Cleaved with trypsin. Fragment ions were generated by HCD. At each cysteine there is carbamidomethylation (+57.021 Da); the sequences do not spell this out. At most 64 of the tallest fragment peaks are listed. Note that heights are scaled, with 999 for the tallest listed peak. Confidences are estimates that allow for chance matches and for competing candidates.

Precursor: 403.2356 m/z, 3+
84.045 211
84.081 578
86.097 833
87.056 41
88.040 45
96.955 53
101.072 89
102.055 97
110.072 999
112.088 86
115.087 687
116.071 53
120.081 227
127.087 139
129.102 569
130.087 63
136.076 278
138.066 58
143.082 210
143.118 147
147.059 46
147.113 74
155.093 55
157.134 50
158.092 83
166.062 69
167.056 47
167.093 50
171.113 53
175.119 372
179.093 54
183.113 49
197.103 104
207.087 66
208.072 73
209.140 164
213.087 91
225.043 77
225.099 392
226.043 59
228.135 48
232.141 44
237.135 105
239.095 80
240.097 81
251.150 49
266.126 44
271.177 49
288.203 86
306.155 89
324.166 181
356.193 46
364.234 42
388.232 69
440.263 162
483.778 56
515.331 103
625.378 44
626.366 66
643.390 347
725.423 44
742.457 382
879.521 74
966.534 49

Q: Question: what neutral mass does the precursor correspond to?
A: Result 1206.685 Da; calc: (m/z − 1.00728) × 3.

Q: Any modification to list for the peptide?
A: The answer is no.

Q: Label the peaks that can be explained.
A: 175.12 y1 +R | 288.20 y2 +L | 515.33 y4 +QV | 643.39 y5 +Q | 742.46 y6 +V | 879.52 y7 +H | 440.26 y7 2+ | 483.78 y8 2+ +S | 143.08 b2 +AA | 158.09 y1-NH3 | 271.18 y2-NH3 | 626.37 y5-NH3 | 115.09 a2 | 143.12 internal AV-CO | 171.11 internal AV | 197.10 internal SH-CO | 207.09 internal SH-H2O | 209.14 internal HV-CO | 225.10 internal SH | 228.14 internal VQ | 237.14 internal HV | 306.16 internal VSH-H2O | 324.17 internal VSH | 356.19 internal VQQ | 84.05 immonium Q-NH3 | 86.10 immonium L/I | 101.07 immonium Q | 110.07 immonium H | 112.09 immonium R-NH3

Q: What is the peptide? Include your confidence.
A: AAVSHVQQVLR
How sure: 99%
Close rivals: none found

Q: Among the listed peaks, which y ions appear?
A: y1, y2, y4, y5, y6, y7 and y8.